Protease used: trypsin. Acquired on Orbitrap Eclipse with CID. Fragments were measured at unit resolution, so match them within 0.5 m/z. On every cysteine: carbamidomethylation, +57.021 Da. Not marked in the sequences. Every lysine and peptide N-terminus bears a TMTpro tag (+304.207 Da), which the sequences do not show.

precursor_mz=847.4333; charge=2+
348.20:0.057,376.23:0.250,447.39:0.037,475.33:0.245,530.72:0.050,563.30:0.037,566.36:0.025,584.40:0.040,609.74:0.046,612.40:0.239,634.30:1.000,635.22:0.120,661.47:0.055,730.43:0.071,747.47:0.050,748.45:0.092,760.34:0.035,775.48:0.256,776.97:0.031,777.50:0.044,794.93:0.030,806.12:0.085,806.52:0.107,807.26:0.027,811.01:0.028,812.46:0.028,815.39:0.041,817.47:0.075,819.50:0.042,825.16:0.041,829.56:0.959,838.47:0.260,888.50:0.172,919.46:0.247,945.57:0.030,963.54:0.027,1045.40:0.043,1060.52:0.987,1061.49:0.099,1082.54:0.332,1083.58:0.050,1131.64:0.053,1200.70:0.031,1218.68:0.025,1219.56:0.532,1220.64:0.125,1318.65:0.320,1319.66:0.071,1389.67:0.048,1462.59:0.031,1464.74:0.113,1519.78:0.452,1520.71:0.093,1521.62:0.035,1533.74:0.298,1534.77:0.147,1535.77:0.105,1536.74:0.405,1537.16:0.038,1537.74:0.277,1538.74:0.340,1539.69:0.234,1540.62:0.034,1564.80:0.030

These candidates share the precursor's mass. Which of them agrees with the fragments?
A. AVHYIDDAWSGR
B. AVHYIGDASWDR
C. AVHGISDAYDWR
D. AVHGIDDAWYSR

Candidate B: AVHYIGDASWDR. Series b and y, matched ions: 13 for A, 21 for B, 11 for C and 10 for D.

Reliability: 99%
Peak assignments:
ion	m/z
y5	634.30
b7	1060.52
y10	1219.56
b11	1519.78
y9	1082.54
y11	1318.65
parent-18^2+	838.47
b4	775.48
b1	376.23
y8	919.46
b2	475.33
b3	612.40
b5	888.50
y10 iso1	1220.64
y5 iso1	635.22
y7	806.52
b7 iso1	1061.49
b11 iso1	1520.71
y11 iso1	1319.66
a1	348.20
b8	1131.64
a4	747.47
y9 iso1	1083.58
a3	584.40
a2	447.39
y4	563.30
b9-18	1200.70
b6	945.57
b9	1218.68
b8^2+	566.36